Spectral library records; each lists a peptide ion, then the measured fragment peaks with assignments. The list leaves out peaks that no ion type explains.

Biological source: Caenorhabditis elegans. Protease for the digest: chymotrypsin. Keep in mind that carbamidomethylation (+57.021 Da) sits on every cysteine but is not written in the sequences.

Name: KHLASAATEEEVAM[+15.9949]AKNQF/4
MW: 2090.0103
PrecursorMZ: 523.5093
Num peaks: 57
159.077 8 AS internal
166.086 50 y(1)
171.113 8 VA internal
200.140 24 AK internal
203.103 21 TE-CO internal
213.087 12 TE-H2O internal
219.080 31 AM[+15.9949] internal
229.119 8 EV internal
231.098 33 TE internal
241.082 38 EE-H2O internal
243.109 13 NQ internal
249.135 7 b(2)-NH3
259.093 44 EE internal
266.162 19 b(2)
276.135 11 y(2)-H2O
290.118 14 AM[+15.9949]A internal
294.146 7 y(2)
314.183 8 AKN internal
322.188 8 HLA internal
340.151 9 EEV-H2O internal
347.176 15 M[+15.9949]AK internal
358.161 14 EEV internal
370.125 16 EEE-H2O internal
379.246 19 b(3)
388.136 14 EEE internal
391.162 21 y(3)-NH3
408.188 8 y(3)
418.213 9 AM[+15.9949]AK internal
450.284 25 b(4)
461.219 13 M[+15.9949]AKN internal
489.184 11 TEEE internal
519.258 18 b(15)^3
519.305 9 b(5)-H2O
536.284 27 y(4)
537.316 20 b(5)
590.293 26 y(5)-NH3
590.343 25 b(6)-H2O
608.353 53 b(6)
661.380 9 b(7)-H2O
679.390 70 b(7)
690.358 10 y(6)-CH4SO
737.331 21 y(6)-NH3
754.357 36 y(6)
761.393 12 y(7)-CH4SO
762.427 41 b(8)-H2O
780.438 48 b(8)
808.368 26 y(7)-NH3
825.395 30 y(7)
891.470 48 b(9)-H2O
909.480 83 b(9)
1020.513 40 b(10)-H2O
1038.524 92 b(10)
1139.571 12 a(11)
1149.555 44 b(11)-H2O
1167.566 100 b(11)
1266.636 15 b(12)
1337.678 7 b(13)
Est. probability: 99%